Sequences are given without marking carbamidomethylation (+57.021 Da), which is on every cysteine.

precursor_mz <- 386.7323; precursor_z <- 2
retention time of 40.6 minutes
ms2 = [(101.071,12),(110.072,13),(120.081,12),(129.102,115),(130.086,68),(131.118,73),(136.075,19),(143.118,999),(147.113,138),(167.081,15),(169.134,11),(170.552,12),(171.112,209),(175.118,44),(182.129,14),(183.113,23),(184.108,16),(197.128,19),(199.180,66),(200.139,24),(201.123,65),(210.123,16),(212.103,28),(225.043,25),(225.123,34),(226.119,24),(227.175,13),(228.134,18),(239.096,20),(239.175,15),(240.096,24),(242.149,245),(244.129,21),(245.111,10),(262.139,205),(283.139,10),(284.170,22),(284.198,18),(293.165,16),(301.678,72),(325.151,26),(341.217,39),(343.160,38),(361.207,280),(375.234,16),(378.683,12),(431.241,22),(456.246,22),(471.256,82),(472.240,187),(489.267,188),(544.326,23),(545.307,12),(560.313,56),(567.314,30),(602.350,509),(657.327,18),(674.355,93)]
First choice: GLLQVDK
Estimated confidence: fairly high
Mods: none | Calculated monoisotopic mass: 771.4491 Da | Precursor mass error: +1.3 ppm | Matched intensity: 81% | Cleavages seen: 5 of 6 | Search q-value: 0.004 | Observed mass: 771.450 Da | Residues the ladder does not order: G1-L2
Peak labels: {"147.113": "y1", "262.139": "y2", "361.207": "y3", "489.267": "y4", "602.350": "y5", "301.678": "y5^2+", "171.112": "b2", "284.198": "b3", "129.102": "y1-H2O", "130.086": "y1-NH3", "244.129": "y2-H2O", "245.111": "y2-NH3", "471.256": "y4-H2O", "472.240": "y4-NH3", "293.165": "y5-NH3^2+", "143.118": "a2", "199.180": "internal LL-CO", "200.139": "internal QV-CO", "227.175": "internal LL", "228.134": "internal QV", "242.149": "internal LQ", "341.217": "internal LQV", "343.160": "internal QVD", "456.246": "internal LQVD", "101.071": "imm Q"}

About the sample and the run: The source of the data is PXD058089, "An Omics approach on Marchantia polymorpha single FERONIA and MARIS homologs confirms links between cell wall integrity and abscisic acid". The origin of the sample is Marchantia polymorpha. Experimental condition: run type: fraction series; material: thallus with rhizoids; pooled conditions: Tak-1, Tak-2, Mpfer-1, Mpmri-1; extract: strong cation exchange fractionation; fraction: SCX fraction 7. The proteins were cleaved with trypsin. Instrument = Q Exactive Plus; fragmentation = HCD.